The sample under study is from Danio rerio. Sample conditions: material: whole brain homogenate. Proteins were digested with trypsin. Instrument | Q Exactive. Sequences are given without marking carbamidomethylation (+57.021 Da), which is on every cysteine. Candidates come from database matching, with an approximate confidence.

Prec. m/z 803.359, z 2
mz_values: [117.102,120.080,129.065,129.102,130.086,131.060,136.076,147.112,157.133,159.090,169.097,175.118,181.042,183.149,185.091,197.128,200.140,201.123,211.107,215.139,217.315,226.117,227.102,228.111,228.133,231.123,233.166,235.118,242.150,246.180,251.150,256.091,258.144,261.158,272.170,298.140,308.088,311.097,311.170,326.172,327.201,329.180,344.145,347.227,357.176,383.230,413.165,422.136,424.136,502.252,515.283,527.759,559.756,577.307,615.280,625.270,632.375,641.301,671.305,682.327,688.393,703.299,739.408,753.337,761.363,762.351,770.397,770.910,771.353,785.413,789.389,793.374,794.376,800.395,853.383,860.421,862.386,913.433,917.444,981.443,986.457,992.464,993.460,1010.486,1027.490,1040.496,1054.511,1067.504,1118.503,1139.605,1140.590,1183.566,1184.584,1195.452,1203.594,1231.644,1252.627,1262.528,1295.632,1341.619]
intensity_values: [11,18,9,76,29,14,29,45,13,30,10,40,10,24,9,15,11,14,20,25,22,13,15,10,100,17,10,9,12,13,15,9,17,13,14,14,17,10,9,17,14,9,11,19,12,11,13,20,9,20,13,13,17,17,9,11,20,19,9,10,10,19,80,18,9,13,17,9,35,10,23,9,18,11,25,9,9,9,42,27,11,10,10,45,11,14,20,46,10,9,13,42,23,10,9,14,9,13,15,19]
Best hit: ATWEHGAPDVGM[Oxidation]YR
P(correct): 0.90
Mods: oxidation on M12; Elemental formula: C70H100N20O22S; Theoretical neutral mass: 1604.7042 Da; Order taken from the database: A1-E4, G6-A7, P8-D9, V10-Y13
Fragment matches: 136.076 [imm. Y] | 159.090 [imm. W] | 175.118 [y1+] | 527.759 [y10-CH4SO++] | 559.756 [y10++] | 577.307 [y5-CH4SO+] | 625.270 [b5+] | 641.301 [y5+] | 753.337 [b7+] | 771.353 [precursor-CH4SO++] | 789.389 [y7-CH4SO+] | 853.383 [y7+] | 860.421 [y8-CH4SO+] | 917.444 [y9-CH4SO+] | 981.443 [y9+] | 1118.503 [y10+]